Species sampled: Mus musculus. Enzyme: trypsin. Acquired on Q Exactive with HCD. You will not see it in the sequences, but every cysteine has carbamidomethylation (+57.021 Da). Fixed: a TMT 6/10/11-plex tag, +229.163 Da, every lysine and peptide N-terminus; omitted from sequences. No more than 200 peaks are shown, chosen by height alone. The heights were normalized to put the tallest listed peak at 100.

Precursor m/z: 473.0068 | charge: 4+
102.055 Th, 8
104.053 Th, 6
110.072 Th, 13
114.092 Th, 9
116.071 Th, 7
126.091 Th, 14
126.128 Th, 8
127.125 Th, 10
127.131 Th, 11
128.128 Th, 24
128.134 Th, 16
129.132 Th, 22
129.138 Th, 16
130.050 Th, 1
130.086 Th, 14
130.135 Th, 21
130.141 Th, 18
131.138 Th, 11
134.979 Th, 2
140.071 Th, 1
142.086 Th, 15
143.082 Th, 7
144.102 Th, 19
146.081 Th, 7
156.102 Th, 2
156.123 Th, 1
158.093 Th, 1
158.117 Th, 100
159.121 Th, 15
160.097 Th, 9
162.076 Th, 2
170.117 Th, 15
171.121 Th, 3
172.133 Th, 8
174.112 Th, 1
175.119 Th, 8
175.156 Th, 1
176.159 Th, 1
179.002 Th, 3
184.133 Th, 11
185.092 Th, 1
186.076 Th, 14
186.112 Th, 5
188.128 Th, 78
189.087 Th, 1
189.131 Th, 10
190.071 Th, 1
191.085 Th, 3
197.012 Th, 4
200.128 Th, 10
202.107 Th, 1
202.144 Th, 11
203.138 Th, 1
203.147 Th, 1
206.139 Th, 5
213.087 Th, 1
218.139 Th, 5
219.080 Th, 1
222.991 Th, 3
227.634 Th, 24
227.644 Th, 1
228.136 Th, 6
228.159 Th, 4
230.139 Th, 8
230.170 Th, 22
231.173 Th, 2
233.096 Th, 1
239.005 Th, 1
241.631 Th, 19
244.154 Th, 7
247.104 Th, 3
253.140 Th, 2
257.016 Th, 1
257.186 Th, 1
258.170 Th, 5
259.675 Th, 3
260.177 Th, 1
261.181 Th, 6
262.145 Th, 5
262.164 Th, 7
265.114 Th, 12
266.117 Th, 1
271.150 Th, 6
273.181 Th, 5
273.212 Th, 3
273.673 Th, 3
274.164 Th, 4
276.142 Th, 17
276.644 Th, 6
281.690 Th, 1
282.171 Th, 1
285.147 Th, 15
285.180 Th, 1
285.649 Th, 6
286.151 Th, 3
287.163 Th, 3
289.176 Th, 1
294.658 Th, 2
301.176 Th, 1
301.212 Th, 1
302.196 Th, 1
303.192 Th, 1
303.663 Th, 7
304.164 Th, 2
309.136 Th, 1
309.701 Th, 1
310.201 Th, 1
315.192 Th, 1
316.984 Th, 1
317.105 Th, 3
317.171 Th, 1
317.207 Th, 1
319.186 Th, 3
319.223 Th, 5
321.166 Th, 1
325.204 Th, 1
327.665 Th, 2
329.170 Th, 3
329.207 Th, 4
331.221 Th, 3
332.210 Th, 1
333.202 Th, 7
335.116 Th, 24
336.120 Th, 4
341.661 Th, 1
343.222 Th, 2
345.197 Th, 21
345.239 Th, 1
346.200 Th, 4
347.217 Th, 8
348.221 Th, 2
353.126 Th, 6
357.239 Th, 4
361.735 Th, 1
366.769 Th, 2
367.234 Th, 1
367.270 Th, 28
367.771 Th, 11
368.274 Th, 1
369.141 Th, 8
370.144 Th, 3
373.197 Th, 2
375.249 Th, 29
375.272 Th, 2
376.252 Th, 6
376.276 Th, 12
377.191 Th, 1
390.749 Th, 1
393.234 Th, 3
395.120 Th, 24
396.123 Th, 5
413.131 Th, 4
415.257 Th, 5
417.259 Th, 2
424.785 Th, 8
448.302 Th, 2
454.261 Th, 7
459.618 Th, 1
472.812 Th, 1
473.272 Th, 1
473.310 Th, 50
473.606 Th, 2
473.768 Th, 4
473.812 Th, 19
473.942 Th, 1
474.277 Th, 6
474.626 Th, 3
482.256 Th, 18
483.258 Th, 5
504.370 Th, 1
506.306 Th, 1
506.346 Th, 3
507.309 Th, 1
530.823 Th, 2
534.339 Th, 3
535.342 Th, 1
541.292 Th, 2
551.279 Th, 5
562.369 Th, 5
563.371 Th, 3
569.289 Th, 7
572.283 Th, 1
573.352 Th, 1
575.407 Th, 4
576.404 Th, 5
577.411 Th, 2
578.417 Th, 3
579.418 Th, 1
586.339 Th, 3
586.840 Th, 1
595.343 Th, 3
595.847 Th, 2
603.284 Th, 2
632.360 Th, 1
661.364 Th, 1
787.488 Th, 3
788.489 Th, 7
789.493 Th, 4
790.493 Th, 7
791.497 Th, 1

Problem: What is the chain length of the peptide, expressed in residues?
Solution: Peptide length = 10 residues.

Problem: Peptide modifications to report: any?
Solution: No reportable modification.

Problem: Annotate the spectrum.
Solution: 376.28 y1 +K; 367.27 y2²⁺ +K; 424.79 y3²⁺ +D; 530.82 y5²⁺ +DP; 595.34 y6²⁺ +E; 345.20 b1 +D; 482.26 b2 +H; 241.63 b2²⁺; 569.29 b3 +S; 285.15 b3²⁺; 586.34 y6-H2O²⁺; 551.28 b3-H2O; 276.14 b3-H2O²⁺; 341.66 b4-H2O²⁺; 454.26 a2; 541.29 a3; 102.06 imm. E; 104.05 imm. M; 110.07 imm. H; 230.17 whole tag; 126.13 reporter ion; 127.13 reporter ion; 127.13 reporter ion; 128.13 reporter ion; 128.13 reporter ion; 129.13 reporter ion; 129.14 reporter ion; 130.14 reporter ion; 130.14 reporter ion; 131.14 reporter ion; 231.17 whole tag isotope; 276.64 b3-H2O²⁺ isotope; 285.65 b3²⁺ isotope; 286.15 b3²⁺ 2nd isotope; 346.20 b1 isotope; 367.77 y2²⁺ isotope; 368.27 y2²⁺ 2nd isotope; 483.26 b2 isotope; 586.84 y6-H2O²⁺ isotope; 595.85 y6²⁺ isotope

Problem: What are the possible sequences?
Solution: DHSMEDPDKK
Reliability: high, 99%